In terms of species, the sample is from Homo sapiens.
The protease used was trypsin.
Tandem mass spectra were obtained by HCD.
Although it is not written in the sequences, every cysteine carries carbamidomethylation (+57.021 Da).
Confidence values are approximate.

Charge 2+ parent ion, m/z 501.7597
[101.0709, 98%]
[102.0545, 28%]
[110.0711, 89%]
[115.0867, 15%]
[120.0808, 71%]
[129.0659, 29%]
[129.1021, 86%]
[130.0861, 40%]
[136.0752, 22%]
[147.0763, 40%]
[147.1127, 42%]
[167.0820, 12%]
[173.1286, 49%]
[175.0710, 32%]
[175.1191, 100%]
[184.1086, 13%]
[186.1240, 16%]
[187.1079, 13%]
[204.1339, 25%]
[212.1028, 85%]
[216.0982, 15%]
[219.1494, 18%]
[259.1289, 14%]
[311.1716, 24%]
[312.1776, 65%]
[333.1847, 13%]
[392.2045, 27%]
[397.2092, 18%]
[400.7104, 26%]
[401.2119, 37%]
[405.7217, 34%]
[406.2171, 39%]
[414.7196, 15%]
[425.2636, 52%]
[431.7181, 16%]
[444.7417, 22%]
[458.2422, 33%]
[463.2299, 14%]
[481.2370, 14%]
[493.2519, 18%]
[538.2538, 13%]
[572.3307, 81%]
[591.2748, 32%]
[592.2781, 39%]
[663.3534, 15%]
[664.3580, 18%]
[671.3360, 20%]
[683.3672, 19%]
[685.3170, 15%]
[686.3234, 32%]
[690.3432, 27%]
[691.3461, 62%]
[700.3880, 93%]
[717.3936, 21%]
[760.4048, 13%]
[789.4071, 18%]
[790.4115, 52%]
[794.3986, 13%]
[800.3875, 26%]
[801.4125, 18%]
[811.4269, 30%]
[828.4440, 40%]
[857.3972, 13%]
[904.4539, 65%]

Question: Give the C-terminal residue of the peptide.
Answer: Arginine, written R.

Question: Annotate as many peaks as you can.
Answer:
175.12 y1 +R
312.18 y2 +H
425.26 y3 +L
572.33 y4 +F
700.39 y5 +Q
828.44 y6 +Q
458.24 y7++ +S
175.07 b2 +SS
691.35 b6
683.37 y5-NH3
811.43 y6-NH3
406.22 y6-NH3++
147.08 a2
493.25 precursor-NH3++
216.10 internal SQ
101.07 imm(Q)
110.07 imm(H)
120.08 imm(F)

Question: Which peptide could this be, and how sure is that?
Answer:
1. SSQQFLHR, confident

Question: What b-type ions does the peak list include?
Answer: b2 and b6.